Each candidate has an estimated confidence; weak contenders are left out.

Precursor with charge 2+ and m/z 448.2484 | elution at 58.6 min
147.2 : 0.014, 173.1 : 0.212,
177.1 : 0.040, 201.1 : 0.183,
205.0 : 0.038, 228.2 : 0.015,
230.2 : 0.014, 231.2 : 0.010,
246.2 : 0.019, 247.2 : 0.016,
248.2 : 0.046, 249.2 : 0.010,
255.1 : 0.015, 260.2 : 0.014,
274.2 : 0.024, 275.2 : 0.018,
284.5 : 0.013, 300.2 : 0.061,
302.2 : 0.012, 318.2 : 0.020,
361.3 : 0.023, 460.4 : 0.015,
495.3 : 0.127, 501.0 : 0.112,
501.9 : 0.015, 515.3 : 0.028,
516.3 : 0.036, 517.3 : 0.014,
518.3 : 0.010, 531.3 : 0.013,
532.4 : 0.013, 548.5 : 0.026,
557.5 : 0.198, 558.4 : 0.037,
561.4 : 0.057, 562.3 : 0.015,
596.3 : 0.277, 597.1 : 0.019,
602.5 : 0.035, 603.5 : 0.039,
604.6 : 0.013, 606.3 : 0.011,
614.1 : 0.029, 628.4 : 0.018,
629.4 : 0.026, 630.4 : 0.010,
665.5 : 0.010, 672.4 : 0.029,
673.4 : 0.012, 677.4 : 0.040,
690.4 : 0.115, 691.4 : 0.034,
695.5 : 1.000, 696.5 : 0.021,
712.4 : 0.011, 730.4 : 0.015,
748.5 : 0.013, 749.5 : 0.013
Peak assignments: 495.3 y(5), 248.2 y(5)++, 596.3 y(6) +T, 695.5 y(7) +V, 201.1 b(2) +SI, 300.2 b(3) +V, 602.5 b(7), 677.4 y(7)-H2O, 173.1 a(2), 696.5 y(7) 13C
Shortlist:
- SIVTGSGFK: probable, 95%
Modifications: none; Formula: C40H66N10O13; Monoisotopic mass: 894.4811 Da; Cleavages seen: 4 of 8; Organism: Bdellovibrio bacteriovorus; Observed mass: 894.482 Da

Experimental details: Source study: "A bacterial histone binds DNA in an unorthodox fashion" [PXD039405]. Conditions of this sample: organism: Bdellovibrio bacteriovorus; material: cells; extract: sucrose gradient top fraction (soluble cytosolic proteins); method: LTQ Orbitrap Velos, CID, 120 min stepped gradient. Digested with trypsin. Acquired with CID fragmentation. Fragments were measured at unit resolution, so match them within 0.5 m/z.